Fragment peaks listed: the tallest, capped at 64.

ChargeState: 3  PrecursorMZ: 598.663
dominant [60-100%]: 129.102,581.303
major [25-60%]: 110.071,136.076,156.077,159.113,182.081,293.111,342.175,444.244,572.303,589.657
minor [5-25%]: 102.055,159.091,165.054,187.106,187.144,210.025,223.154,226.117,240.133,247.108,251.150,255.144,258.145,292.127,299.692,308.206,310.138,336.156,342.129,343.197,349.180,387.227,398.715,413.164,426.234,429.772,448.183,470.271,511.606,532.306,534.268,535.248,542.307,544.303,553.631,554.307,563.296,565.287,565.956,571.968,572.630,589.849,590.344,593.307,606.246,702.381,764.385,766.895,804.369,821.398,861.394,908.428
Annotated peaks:
imm. Y	136.08
y_1	182.08
y_2-NH3	293.11
y_2-H2O	292.13
b_5	544.30
y_8	908.43
y_4	535.25
y_2	310.14
y_6	764.39
b_7++	387.23
y_7	821.40
Assignment: SSKQIKTISGKTPQQY (0.90)
Matched intensity: 15%; Organism: Homo sapiens; Observed mass: 1792.967 Da

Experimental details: The biological source of the sample is Homo sapiens. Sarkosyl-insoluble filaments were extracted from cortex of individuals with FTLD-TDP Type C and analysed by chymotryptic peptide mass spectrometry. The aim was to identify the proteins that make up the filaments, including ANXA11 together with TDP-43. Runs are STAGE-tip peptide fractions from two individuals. Sample details: material: prefrontal cortex, sarkosyl-insoluble filament extract; clinical group: FTLD-TDP type C; extract: sarkosyl-insoluble, chymotrypsin digest; fraction: 3. Enzyme used for proteolysis: chymotrypsin. Spectra were acquired by HCD fragmentation; the instrument was Q Exactive Plus.